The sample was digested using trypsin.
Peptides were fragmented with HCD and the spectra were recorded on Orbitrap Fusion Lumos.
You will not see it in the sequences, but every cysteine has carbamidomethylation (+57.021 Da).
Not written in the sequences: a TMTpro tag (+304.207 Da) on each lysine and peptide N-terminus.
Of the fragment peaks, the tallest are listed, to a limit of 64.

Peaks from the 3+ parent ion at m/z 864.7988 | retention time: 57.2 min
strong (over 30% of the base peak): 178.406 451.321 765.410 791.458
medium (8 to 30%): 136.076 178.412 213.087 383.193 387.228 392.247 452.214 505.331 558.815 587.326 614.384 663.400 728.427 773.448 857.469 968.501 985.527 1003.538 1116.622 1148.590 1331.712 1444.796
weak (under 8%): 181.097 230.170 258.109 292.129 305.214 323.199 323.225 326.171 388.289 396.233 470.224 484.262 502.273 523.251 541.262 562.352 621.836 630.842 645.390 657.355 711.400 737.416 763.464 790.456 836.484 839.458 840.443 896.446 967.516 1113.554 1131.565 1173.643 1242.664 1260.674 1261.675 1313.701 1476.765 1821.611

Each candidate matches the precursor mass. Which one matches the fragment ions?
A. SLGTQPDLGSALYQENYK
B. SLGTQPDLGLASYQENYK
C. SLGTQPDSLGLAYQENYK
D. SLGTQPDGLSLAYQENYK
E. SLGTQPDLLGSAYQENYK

SLGTQPDLGSALYQENYK, labeled A.

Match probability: 99%
Ions assigned: 451.321 y1, 614.384 y2, 728.427 y3, 857.469 y4, 985.527 y5, 1148.590 y6, 1261.675 y7, 1476.765 y10, 392.247 b1, 505.331 b2, 562.352 b3, 663.400 b4, 791.458 b5, 1003.538 b7, 1116.622 b8, 1173.643 b9, 1260.674 b10, 1331.712 b11, 1444.796 b12, 711.400 y3-NH3, 839.458 y4-H2O, 840.443 y4-NH3, 967.516 y5-H2O, 968.501 y5-NH3, 484.262 y5-H2O++, 1131.565 y6-NH3, 645.390 b4-H2O, 773.448 b5-H2O, 1242.664 b10-H2O, 1313.701 b11-H2O, 763.464 a5, 213.087 int. PD, 258.109 int. QE, 292.129 int. YQ, 326.171 int. PDL, 383.193 int. PDLG, 470.224 int. PDLGS, 541.262 int. PDLGSA, 136.076 immonium Y, 305.214 cleaved tag